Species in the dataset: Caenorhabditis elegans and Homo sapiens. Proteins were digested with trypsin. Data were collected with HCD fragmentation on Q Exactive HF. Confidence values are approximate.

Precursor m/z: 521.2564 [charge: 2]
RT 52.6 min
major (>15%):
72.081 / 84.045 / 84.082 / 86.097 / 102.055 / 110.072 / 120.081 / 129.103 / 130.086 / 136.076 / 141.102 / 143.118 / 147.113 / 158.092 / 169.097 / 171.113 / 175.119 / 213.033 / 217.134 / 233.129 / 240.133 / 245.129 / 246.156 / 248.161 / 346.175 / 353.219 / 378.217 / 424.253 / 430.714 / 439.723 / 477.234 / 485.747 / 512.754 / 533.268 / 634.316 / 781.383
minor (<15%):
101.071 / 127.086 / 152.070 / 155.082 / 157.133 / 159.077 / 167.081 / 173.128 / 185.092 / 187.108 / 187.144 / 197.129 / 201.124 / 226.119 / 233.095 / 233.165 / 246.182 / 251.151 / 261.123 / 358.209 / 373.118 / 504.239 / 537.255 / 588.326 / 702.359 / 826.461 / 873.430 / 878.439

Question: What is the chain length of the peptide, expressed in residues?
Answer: Number of residues: 9.

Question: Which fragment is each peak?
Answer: 84.045 (imm E-H2O), 102.055 (imm E), 120.081 (imm F), 136.076 (imm Y), 158.092 (y1-NH3), 175.119 (y1), 233.129 (a2), 246.156 (y2), 261.123 (b2), 346.175 (internal-PFT), 430.714 (y8-H2O(2+)), 439.723 (y8(2+)), 533.268 (y5), 634.316 (y6), 781.383 (y7), 878.439 (y8)

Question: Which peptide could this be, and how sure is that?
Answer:
* YPFTSAEAR (prob. 0.99)

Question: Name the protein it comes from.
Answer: Ribonucleoside-diphosphate reductase large subunit (rnr-1, Q03604, Caenorhabditis elegans), residues 523 to 531.

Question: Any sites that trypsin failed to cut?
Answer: No missed sites.

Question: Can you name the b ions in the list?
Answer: b2.

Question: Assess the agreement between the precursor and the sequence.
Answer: Calculated m/z: 521.2536; error: +5.3 ppm.